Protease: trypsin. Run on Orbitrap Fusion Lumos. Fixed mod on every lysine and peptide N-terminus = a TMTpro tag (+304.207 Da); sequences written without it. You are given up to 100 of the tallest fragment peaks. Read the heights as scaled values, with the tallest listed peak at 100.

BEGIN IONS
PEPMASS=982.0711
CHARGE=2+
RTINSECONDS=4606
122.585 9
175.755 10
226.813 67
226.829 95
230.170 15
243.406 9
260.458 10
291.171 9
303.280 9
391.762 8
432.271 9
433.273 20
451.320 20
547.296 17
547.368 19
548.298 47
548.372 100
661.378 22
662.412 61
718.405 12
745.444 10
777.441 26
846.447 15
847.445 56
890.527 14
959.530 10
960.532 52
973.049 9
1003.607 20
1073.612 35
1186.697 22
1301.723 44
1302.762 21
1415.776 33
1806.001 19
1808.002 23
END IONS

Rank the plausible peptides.
QDIGEILIDNPK
Conf.: 0.99
Also possible: -

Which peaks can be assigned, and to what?
b(1) 433.273; y(1) 451.320; b(2) 548.298; y(2) 548.372; b(3) 661.378; y(3) 662.412; b(4) 718.405; y(4) 777.441; b(5) 847.445; y(5) 890.527; b(6) 960.532; y(6) 1003.607; b(7) 1073.612; b(8) 1186.697; b(9) 1301.723; y(9) 1302.762; b(10) 1415.776

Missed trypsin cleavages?
Missed sites: 0.